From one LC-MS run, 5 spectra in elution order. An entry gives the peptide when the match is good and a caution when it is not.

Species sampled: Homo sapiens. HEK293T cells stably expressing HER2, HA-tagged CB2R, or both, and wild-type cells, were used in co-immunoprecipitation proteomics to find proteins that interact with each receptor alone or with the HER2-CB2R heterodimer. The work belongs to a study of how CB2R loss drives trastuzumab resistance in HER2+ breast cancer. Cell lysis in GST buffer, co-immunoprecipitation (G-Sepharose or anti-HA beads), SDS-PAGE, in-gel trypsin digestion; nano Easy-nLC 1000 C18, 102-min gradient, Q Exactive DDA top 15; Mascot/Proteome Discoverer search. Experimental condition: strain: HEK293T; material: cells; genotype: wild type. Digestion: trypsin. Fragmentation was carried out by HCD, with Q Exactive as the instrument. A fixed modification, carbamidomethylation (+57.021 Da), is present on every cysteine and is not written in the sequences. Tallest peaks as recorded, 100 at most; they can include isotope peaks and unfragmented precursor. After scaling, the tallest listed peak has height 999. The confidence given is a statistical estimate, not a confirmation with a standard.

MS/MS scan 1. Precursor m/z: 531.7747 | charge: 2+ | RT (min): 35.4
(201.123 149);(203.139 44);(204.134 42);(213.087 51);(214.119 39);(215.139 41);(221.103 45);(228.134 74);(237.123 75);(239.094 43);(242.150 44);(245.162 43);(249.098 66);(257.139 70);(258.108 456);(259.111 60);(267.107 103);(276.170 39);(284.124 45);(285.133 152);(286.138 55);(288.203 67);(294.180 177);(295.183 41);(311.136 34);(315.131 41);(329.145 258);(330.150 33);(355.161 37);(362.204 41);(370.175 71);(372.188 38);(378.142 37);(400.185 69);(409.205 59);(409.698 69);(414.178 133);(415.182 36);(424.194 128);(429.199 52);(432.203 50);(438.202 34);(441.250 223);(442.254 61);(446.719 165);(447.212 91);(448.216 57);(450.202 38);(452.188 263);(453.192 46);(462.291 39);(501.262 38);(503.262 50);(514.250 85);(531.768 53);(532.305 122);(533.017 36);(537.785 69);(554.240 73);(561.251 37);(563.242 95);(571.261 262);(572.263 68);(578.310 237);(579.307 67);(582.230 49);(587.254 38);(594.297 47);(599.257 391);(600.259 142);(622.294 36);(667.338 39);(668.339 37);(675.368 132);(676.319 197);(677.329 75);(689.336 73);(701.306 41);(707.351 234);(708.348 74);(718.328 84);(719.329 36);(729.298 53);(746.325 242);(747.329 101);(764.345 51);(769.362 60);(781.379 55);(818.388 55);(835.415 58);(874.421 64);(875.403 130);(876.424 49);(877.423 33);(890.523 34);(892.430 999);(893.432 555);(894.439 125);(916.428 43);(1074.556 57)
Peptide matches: {"GIGQEHFFK": "confident, 99%"}
Mods: none
Elemental formula: C50H71N13O13
Calculated monoisotopic mass: 1061.5294 Da
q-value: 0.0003
From protein: A-kinase anchor protein 8 (AKAP8, O43823)
Residues: 466-474
Stretches of unproven order: none
Peaks accounted for:
228.134,b3
276.170,y2-H2O
294.180,y2
295.183,y2 iso1
315.131,int GQE
409.205,y6-H2O++
409.698,y6-NH3++
414.178,int EHF
415.182,int EHF iso1
432.203,int HFF
438.202,y7-NH3++
441.250,y3
442.254,y3 iso1
446.719,y7++
450.202,b8-NH3++
452.188,int GQEH
453.192,int GQEH iso1
503.262,y8++
531.768,parent++
578.310,y4
594.297,a6
622.294,b6
689.336,y5-H2O
707.351,y5
708.348,y5 iso1
769.362,b7
818.388,y6-NH3
835.415,y6
874.421,y7-H2O
875.403,y7-NH3
892.430,y7
893.432,y7 iso1
894.439,y7 iso2
916.428,b8

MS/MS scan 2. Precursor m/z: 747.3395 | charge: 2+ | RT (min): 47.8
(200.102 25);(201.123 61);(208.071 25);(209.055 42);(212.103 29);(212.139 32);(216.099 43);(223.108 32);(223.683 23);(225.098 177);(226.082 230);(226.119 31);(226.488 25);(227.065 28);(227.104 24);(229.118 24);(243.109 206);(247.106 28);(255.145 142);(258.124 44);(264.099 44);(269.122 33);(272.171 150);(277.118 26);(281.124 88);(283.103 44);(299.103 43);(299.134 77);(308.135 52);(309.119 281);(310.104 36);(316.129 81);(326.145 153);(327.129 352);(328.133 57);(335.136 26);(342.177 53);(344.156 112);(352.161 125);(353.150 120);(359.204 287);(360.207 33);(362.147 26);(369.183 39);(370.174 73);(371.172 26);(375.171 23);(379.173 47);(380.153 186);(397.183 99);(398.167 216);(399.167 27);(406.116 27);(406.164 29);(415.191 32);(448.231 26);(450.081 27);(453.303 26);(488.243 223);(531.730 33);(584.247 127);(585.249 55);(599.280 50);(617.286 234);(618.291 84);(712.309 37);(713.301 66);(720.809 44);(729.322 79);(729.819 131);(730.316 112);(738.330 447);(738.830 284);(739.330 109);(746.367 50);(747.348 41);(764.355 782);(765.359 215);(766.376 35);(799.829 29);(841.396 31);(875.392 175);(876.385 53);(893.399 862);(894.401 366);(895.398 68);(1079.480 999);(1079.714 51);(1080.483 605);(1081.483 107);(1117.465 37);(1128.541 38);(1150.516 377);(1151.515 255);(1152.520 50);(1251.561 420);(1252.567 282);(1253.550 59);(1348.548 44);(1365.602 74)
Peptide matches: {"QNTAWEFEESPR": "confident, 99%"}
Mods: none
Elemental formula: C65H92N18O23
Calculated monoisotopic mass: 1492.6583 Da
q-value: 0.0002
From protein: Trinucleotide repeat-containing gene 6C protein (TNRC6C, Q9HCJ0)
Residues: 666-677
Stretches of unproven order: P11-R12
Peaks accounted for:
216.099,int NT
225.098,b2-H2O
226.082,b2-NH3
243.109,b2
255.145,y2-NH3
258.124,int AW
272.171,y2
277.118,int EF
316.129,int WE
326.145,b3-H2O
327.129,b3-NH3
328.133,b3-NH3 iso1
342.177,y3-NH3
344.156,b3
359.204,y3
360.207,y3 iso1
397.183,b4-H2O
398.167,b4-NH3
399.167,b4-NH3 iso1
415.191,b4
488.243,y4
531.730,y8-NH3++
584.247,b5-NH3
585.249,b5-NH3 iso1
599.280,y5-H2O
617.286,y5
618.291,y5 iso1
712.309,b6-H2O
738.330,parent-H2O++
738.830,parent-H2O++ iso1
739.330,parent-H2O++ iso2
764.355,y6
765.359,y6 iso1
875.392,y7-H2O
893.399,y7
894.401,y7 iso1
895.398,y7 iso2
1079.480,y8
1080.483,y8 iso1
1081.483,y8 iso2
1117.465,b9-H2O
1150.516,y9
1151.515,y9 iso1
1152.520,y9 iso2
1251.561,y10
1252.567,y10 iso1
1365.602,y11

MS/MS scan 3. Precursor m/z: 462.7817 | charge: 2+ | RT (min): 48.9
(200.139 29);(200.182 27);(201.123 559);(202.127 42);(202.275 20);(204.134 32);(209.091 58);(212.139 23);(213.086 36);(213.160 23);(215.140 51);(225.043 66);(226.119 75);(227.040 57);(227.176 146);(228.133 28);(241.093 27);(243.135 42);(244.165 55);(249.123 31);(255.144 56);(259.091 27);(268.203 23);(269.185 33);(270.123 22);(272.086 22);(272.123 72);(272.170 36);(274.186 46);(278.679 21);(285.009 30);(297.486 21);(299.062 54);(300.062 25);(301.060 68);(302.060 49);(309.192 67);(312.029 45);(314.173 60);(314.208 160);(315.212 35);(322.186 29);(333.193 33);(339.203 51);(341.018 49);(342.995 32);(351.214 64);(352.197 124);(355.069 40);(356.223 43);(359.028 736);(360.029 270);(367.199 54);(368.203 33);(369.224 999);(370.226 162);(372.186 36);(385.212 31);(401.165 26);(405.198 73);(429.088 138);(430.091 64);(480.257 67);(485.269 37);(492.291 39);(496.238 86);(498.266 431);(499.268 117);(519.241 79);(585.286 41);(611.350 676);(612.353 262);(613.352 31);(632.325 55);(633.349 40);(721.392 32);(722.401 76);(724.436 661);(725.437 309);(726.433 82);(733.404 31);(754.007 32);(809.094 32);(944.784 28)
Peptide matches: {"SLLLEPPR": "confident, 99%"}
Mods: none
Elemental formula: C42H73N11O12
Calculated monoisotopic mass: 923.5440 Da
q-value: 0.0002
From protein: Kelch-like protein 22 (KLHL22, Q53GT1)
Residues: 596-603
Stretches of unproven order: S1-L2, P7-R8
Peaks accounted for:
201.123,b2
202.127,b2 iso1
215.140,int LE-CO
227.176,int LL
243.135,int LE
255.144,y2-NH3
272.170,y2
314.208,b3
315.212,b3 iso1
351.214,y3-H2O
352.197,y3-NH3
369.224,y3
370.226,y3 iso1
480.257,y4-H2O
498.266,y4
499.268,y4 iso1
611.350,y5
612.353,y5 iso1
613.352,y5 iso2
724.436,y6
725.437,y6 iso1

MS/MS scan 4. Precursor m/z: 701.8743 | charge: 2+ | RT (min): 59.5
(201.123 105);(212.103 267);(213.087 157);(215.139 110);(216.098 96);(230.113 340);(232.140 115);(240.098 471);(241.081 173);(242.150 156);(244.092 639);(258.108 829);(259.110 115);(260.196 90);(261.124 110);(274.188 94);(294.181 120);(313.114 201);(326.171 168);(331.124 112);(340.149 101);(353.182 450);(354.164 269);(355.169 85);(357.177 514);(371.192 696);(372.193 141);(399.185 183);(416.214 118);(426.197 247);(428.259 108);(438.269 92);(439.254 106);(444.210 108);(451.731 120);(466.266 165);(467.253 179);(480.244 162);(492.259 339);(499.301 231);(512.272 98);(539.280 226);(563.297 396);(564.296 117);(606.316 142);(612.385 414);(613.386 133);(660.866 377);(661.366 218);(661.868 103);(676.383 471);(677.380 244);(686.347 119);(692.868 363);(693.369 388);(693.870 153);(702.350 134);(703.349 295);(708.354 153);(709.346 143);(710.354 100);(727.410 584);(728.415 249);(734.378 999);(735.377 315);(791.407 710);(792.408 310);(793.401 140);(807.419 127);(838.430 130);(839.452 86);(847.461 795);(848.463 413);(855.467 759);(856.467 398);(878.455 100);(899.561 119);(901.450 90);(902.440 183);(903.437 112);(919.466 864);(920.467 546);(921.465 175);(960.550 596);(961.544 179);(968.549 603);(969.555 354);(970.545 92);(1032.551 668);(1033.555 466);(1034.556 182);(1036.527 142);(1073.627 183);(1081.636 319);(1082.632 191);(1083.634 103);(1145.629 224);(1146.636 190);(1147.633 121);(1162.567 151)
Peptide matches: {"QEIIQDLAAM(+15.99)VR": "leaning, 75%", "QEIIQDLASMVR": "doubtful, 25%"}
The fragments do not clearly separate these candidates.
Peaks accounted for for the leading candidate:
216.098,int QD-CO
230.113,a2
240.098,b2-H2O
241.081,b2-NH3
242.150,int IQ
244.092,int QD
258.108,b2
259.110,b2 iso1
274.188,y2
353.182,b3-H2O
354.164,b3-NH3
355.169,b3-NH3 iso1
357.177,int IQD
371.192,b3
372.193,b3 iso1
428.259,y4-CH4SO
466.266,b4-H2O
467.253,b4-NH3
492.259,y4
499.301,y5-CH4SO
563.297,y5
564.296,y5 iso1
612.385,y6-CH4SO
613.386,y6-CH4SO iso1
676.383,y6
692.868,parent-H2O++
693.369,parent-H2O++ iso1
693.870,parent-H2O++ iso2
709.346,b6-H2O
710.354,b6-H2O iso1
727.410,y7-CH4SO
728.415,y7-CH4SO iso1
791.407,y7
792.408,y7 iso1
855.467,y8-CH4SO
856.467,y8-CH4SO iso1
901.450,y8-H2O
902.440,y8-NH3
903.437,y8-NH3 iso1
919.466,y8
920.467,y8 iso1
921.465,y8 iso2
968.549,y9-CH4SO
969.555,y9-CH4SO iso1
1032.551,y9
1033.555,y9 iso1
1034.556,y9 iso2
1081.636,y10-CH4SO
1082.632,y10-CH4SO iso1
1083.634,y10-CH4SO iso2
1145.629,y10
1146.636,y10 iso1
1147.633,y10 iso2

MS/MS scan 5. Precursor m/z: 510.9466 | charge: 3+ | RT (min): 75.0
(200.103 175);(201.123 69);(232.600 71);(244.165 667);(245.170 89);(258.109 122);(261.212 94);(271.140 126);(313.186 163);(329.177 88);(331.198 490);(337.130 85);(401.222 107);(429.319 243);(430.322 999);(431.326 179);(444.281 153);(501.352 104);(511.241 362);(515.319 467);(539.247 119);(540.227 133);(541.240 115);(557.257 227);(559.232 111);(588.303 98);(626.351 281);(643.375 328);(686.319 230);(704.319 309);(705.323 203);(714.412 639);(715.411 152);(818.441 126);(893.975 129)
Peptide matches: {"QELDAFLAQALSPK": "confident, 99%"}
Mods: none
Elemental formula: C69H111N17O22
Calculated monoisotopic mass: 1529.8090 Da
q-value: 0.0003
From protein: Constitutive coactivator of PPAR-gamma-like protein 1 (FAM120A, Q9NZB2)
Residues: 734-747
Stretches of unproven order: Q1-E2, L3-A5, P13-K14
Peaks accounted for:
200.103,int AQ
201.123,int LS
244.165,y2
245.170,y2 iso1
258.109,b2
271.140,int AQA
313.186,y3-H2O
331.198,y3
444.281,y4
515.319,y5
539.247,b5-H2O
540.227,b5-NH3
557.257,b5
626.351,y6-NH3
643.375,y6
686.319,b6-H2O
704.319,b6
705.323,b6 iso1
714.412,y7
715.411,y7 iso1